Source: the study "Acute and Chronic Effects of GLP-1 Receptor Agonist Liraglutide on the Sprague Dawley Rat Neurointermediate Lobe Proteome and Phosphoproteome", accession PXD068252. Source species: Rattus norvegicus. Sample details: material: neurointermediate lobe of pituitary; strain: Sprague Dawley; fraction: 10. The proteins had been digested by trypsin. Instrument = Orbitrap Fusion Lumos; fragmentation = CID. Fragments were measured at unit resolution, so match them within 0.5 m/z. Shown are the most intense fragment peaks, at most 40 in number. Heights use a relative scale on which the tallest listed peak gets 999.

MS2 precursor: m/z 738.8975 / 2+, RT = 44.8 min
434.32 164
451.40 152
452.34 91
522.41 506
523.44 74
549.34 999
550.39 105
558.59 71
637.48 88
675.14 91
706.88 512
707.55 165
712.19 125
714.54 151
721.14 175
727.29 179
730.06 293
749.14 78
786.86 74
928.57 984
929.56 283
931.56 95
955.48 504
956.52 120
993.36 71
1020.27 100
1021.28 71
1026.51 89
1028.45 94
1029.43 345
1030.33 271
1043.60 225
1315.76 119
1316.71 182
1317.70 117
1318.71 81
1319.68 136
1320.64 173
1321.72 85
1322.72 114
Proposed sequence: (tmtpro)-EN(deam)GAYDAK(tmtpro) 0.98
Modifications: a TMTpro tag on the N-terminus, deamidation on N2 and a TMTpro tag on K8 | Chemical formula: C52[13C]14H103N11[15N]4O22 | Monoisotopic mass: 1475.7753 Da | Matched intensity: 55% | Cleavages seen: 5 of 7 | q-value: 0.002 | Organism: Rattus norvegicus | Precursor neutral mass: 1475.780 Da
Annotated peaks: 451.40 y1; 522.41 y2; 637.48 y3; 928.57 y6; 1043.60 y7; 434.32 b1; 549.34 b2; 955.48 b6; 1026.51 b7; 730.06 parent-H2O²⁺; 523.44 y2 13C; 550.39 b2 13C; 929.56 y6 13C; 956.52 b6 13C